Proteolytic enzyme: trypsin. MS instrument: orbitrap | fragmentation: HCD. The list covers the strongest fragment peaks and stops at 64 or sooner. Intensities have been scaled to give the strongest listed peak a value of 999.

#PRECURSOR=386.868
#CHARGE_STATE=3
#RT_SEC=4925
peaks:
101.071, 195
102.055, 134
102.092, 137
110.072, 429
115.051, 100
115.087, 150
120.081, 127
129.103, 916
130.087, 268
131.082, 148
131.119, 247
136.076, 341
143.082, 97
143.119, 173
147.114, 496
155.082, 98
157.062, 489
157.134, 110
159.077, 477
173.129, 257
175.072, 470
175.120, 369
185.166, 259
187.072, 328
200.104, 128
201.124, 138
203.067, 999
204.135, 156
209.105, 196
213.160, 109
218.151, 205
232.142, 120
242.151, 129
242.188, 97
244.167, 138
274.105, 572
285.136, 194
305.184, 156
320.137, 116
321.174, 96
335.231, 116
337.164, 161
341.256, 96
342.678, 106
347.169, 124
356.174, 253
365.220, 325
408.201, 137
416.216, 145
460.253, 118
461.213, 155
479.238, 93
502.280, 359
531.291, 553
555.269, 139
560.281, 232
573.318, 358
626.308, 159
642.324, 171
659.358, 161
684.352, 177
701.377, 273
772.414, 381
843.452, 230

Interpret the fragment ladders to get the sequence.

Neutral mass 1157.582 Da (precursor m/z 386.868, 3+).

For the y series, read from the C-terminus and start from water plus a proton (19.018):
y1 147.114: +128.096 = K
y2 218.151: +71.037 = A
y3 365.220: +147.069 = F
y4 502.280: +137.060 = H
y5 573.318: +71.038 = A
y6 701.377: +128.059 = Q
y7 772.414: +71.037 = A
y8 843.452: +71.038 = A
Last y ion to MH+: 315.14 = tentatively E + W, order unknown

Combined: <315.14>AAQAHFAK. These steps give only the mass of each gap.

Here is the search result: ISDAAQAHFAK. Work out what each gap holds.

315.14 = ISD (calculated 315.143)
Whole peptide: calculated 1157.583 Da, measured 1157.582.

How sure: firm
Interpreted peaks: 101.07 [Imm-Q], 110.07 [Imm-H], 120.08 [Imm-F], 129.10 [y1-H2O], 130.09 [y1-NH3], 147.11 [y1], 173.13 [a2], 201.12 [b2], 218.15 [y2], 274.11 [int. SDA], 337.16 [int. QAH], 342.68 [y6-NH3++], 356.17 [int. AHF], 365.22 [y3], 408.20 [int. AQAH], 502.28 [y4], 573.32 [y5], 684.35 [y6-NH3], 701.38 [y6], 772.41 [y7], 843.45 [y8]